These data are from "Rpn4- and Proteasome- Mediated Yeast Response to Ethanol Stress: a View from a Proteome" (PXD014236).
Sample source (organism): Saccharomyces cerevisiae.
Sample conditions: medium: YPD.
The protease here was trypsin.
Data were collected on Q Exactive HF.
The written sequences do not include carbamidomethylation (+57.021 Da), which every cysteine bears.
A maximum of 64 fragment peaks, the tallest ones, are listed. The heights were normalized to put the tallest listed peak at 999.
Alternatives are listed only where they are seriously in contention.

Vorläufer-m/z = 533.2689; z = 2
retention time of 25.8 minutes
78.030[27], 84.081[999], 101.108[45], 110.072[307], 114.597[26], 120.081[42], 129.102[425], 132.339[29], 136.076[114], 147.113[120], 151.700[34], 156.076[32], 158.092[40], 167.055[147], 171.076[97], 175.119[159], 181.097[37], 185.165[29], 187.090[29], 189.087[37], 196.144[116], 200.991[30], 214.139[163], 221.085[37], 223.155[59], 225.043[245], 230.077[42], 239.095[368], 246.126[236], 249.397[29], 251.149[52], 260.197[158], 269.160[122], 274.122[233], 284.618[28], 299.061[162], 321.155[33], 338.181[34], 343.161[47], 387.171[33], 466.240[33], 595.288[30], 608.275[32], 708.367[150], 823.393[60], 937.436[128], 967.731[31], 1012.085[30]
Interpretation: KNDLEQYR (almost certain, 99%)
PTMs: none
Molecular formula: C45H72N14O16
Calculated monoisotopic mass: 1064.5251 Da
Error: -1.7 ppm
Share of listed intensity explained: 33%
Protein match: V-type proton ATPase subunit a, vacuolar isoform (VPH1, P32563)
Protein's organism: Saccharomyces cerevisiae
Residues the ladder does not order: none
Peak annotations:
ion	m/z
immonium K-NH3	84.081
a1	101.108
immonium Y	136.076
y1-NH3	158.092
y1	175.119
y2-NH3	321.155
y2	338.181
y3	466.240
y4	595.288
y5	708.367
y6	823.393
y7	937.436